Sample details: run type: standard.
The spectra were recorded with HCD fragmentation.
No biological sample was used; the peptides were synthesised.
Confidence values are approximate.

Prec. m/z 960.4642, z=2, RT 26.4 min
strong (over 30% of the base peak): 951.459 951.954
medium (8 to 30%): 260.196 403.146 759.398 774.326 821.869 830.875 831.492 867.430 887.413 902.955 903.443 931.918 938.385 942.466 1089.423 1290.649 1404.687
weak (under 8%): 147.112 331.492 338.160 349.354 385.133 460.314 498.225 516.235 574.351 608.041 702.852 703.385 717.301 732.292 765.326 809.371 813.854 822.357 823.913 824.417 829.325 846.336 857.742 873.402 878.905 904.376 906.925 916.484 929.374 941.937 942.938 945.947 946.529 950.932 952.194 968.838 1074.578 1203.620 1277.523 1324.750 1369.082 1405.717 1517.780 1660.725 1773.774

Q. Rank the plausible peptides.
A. DASEINSEQDKENSLIK
Estimated confidence: 99%

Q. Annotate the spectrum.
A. 147.112 y1+; 260.196 y2+; 460.314 y4+; 574.351 y5+; 703.385 y6+; 831.492 y7+; 946.529 y8+; 1074.578 y9+; 1203.620 y10+; 1290.649 y11+; 1404.687 y12+; 702.852 y12++; 1517.780 y13+; 759.398 y13++; 823.913 y14++; 867.430 y15++; 902.955 y16++; 403.146 b4+; 516.235 b5+; 717.301 b7+; 846.336 b8+; 1089.423 b10+; 774.326 b14++; 1660.725 b15+; 830.875 b15++; 887.413 b16++; 385.133 b4-H2O+; 498.225 b5-H2O+; 829.325 b8-NH3+; 765.326 b14-H2O++; 821.869 b15-H2O++; 822.357 b15-NH3++; 878.905 b16-NH3++; 951.459 prec-H2O++; 951.954 prec-NH3++; 824.417 y14++ 13C